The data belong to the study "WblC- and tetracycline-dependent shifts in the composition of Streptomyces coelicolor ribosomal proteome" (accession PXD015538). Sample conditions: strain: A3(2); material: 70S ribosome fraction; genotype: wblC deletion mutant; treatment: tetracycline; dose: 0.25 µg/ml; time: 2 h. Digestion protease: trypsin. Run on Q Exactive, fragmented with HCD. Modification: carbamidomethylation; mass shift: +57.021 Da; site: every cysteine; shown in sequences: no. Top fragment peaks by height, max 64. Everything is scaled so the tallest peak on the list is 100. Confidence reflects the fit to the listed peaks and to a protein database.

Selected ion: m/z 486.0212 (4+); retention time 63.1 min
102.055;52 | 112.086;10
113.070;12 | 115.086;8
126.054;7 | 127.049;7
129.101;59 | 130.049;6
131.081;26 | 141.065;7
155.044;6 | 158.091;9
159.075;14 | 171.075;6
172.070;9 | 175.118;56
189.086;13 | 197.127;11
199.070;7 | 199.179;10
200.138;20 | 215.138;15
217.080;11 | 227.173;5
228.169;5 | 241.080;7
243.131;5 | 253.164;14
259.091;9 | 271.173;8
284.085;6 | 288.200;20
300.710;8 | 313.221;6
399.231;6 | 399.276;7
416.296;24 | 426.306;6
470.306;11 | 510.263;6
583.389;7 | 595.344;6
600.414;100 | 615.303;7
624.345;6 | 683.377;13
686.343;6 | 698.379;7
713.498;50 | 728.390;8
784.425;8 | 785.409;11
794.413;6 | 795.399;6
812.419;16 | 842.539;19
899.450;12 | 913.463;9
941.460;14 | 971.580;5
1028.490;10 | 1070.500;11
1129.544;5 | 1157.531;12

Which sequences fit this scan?
ASELRELGNEELLAKLR
Assignment confidence: 99%

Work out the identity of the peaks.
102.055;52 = imm. E | 112.086;10 = imm. R-17
113.070;12 = ? | 115.086;8 = ?
126.054;7 = ? | 127.049;7 = ?
129.101;59 = ? | 130.049;6 = ?
131.081;26 = a2 | 141.065;7 = b2-18
155.044;6 = ? | 158.091;9 = y1-17
159.075;14 = b2 | 171.075;6 = ?
172.070;9 = int GN | 175.118;56 = y1
189.086;13 = int SE-28 | 197.127;11 = ?
199.070;7 = int SE-18 | 199.179;10 = int LL-28
200.138;20 = y3-17(2+) | 215.138;15 = int EL-28
217.080;11 = int SE | 227.173;5 = int LL
228.169;5 = ? | 241.080;7 = int EE-18
243.131;5 = int EL | 253.164;14 = ?
259.091;9 = int EE | 271.173;8 = y2-17
284.085;6 = ? | 288.200;20 = y2
300.710;8 = y5(2+) | 313.221;6 = int LAK
399.231;6 = int ELR | 399.276;7 = ?
416.296;24 = y3 | 426.306;6 = int LLAK
470.306;11 = y4-17 | 510.263;6 = ?
583.389;7 = y5-17 | 595.344;6 = ?
600.414;100 = y5 | 615.303;7 = ?
624.345;6 = ? | 683.377;13 = ?
686.343;6 = b6 | 698.379;7 = ?
713.498;50 = y6 | 728.390;8 = ?
784.425;8 = ? | 785.409;11 = ?
794.413;6 = ? | 795.399;6 = ?
812.419;16 = ? | 842.539;19 = y7
899.450;12 = ? | 913.463;9 = ?
941.460;14 = ? | 971.580;5 = y8
1028.490;10 = ? | 1070.500;11 = ?
1129.544;5 = ? | 1157.531;12 = ?

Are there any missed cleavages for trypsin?
Missed after R5 and K15; count 2.

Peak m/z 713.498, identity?
For m/z 713.498, the assignment is y6: the last 6 residues (LLAKLR), charge 1+.

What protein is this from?
Large ribosomal subunit protein uL29 (rpmC, Q9L0D2), residues 7 to 23.

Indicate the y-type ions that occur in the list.
y1, y2, y3, y5, y6, y7 and y8.